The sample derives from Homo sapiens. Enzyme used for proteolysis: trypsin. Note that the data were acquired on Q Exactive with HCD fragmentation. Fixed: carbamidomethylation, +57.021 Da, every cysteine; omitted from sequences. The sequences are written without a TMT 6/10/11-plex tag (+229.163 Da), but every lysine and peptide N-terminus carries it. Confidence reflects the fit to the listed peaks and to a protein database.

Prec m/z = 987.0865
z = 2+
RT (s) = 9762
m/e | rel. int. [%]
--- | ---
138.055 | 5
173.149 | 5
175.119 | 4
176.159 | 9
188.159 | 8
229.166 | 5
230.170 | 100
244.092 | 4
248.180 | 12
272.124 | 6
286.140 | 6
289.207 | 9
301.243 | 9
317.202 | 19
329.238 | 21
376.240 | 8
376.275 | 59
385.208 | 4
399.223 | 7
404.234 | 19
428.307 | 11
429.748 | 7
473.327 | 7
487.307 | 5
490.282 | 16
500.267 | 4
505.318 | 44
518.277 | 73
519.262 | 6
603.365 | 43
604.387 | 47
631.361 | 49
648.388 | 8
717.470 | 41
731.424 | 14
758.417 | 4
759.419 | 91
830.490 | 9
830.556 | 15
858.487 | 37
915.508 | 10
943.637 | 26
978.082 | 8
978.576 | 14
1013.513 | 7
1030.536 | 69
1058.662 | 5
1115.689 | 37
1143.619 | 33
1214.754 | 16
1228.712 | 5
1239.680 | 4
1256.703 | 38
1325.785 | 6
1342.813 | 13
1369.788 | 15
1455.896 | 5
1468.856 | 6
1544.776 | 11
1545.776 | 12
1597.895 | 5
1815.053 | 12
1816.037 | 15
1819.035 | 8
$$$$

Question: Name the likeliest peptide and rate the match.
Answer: SSNIQVGDLIIVEK (0.99)

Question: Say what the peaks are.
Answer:
- cleaved tag, 230.170
- VGD internal, 272.124
- GDL internal, 286.140
- a1+, 289.207
- b1+, 317.202
- a2+, 376.240
- y1+, 376.275
- VGDL internal, 385.208
- GDLI internal, 399.223
- b2+, 404.234
- y2-H2O+, 487.307
- a3+, 490.282
- b3-H2O+, 500.267
- y2+, 505.318
- b3+, 518.277
- a4+, 603.365
- y3+, 604.387
- b4+, 631.361
- y4+, 717.470
- a5+, 731.424
- b5+, 759.419
- a6+, 830.490
- y5+, 830.556
- b6+, 858.487
- b7+, 915.508
- y6+, 943.637
- parent-H2O++, 978.082
- parent-NH3++, 978.576
- b8-NH3+, 1013.513
- b8+, 1030.536
- y7+, 1058.662
- y8+, 1115.689
- b9+, 1143.619
- y9+, 1214.754
- a10+, 1228.712
- b10-NH3+, 1239.680
- b10+, 1256.703
- y10-NH3+, 1325.785
- y10+, 1342.813
- b11+, 1369.788
- y11+, 1455.896
- b12+, 1468.856
- b13+, 1597.895

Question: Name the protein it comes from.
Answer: Probable phospholipid-transporting ATPase IIA (ATP9A, O75110), residues 152 to 165.